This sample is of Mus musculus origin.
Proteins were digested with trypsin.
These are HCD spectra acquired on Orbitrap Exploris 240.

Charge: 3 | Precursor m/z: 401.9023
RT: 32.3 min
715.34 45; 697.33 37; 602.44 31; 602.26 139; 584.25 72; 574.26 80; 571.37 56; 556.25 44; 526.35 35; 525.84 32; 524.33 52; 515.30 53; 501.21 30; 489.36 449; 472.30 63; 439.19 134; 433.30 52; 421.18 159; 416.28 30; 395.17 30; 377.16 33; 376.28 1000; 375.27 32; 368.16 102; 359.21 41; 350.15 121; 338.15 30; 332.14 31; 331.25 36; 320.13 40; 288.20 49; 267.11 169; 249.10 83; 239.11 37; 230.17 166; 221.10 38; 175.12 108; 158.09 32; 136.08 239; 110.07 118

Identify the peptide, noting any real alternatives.
- EHTAYLIK(tmt), probability 99%

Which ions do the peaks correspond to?
y1 376.28, y2 489.36, immonium Y 136.08, b2 267.11, cleaved tag 230.17, b4-H2O 421.18, b5 602.26, b4 439.19, b3-H2O 350.15, immonium H 110.07, b3 368.16, b2-H2O 249.10, a5 574.26, b5-H2O 584.25, b6 715.34, a2 239.11, b6-H2O 697.33, y3 602.44

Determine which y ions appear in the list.
y1, y2 and y3.